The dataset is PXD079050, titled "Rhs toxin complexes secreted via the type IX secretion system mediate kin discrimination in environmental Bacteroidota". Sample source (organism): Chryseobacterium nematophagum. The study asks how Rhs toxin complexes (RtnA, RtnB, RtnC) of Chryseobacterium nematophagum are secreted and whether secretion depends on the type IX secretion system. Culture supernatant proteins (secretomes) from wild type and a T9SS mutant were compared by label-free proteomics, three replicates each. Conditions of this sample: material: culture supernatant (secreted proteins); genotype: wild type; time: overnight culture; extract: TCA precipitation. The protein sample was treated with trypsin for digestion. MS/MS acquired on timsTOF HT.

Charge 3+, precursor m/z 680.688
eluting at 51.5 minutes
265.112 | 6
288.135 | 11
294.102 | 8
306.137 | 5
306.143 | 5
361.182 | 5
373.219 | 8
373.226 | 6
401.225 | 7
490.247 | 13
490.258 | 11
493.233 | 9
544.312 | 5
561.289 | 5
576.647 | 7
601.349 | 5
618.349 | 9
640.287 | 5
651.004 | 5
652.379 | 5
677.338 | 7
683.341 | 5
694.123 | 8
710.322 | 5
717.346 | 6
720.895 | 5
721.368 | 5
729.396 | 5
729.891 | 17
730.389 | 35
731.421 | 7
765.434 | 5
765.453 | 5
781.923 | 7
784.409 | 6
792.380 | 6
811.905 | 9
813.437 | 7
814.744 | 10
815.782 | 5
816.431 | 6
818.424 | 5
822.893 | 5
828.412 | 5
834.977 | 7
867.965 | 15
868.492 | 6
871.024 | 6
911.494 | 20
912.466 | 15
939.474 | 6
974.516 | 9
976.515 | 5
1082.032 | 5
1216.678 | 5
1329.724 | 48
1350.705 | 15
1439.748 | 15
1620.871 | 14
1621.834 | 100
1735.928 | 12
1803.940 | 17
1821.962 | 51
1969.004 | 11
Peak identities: 490.25 (y4); 618.35 (y5 +K); 731.42 (y6 +I); 974.52 (y8 +DQ); 544.31 (y9(2+) +L); 1329.72 (y11 +LE); 729.89 (y12(2+) +E); 1621.83 (y13 +Y); 867.97 (y14(2+) +L); 1821.96 (y15 +S); 911.49 (y15(2+)); 1969.00 (y16 +F); 306.14 (b3 +AFS); 720.90 (y12-H2O(2+)); 721.37 (y12-NH3(2+)); 1803.94 (y15-H2O); 976.52 (y16-NH3(2+)); 288.14 (b3-H2O); 401.23 (b4-H2O); 493.23 (SLYE internal)
Plausible peptides:
1) AFSLYELELDQIKN[+0.9840]DLK (95%)
Modified residues: deamidation on N14
Chemical formula: C93H146N20O31
Share of listed intensity explained: 52%
Bond coverage: 11 of 16
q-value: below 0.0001
Observed mass: 2039.042 Da
Order taken from the database: L7-E8, D10-Q11, N14-K17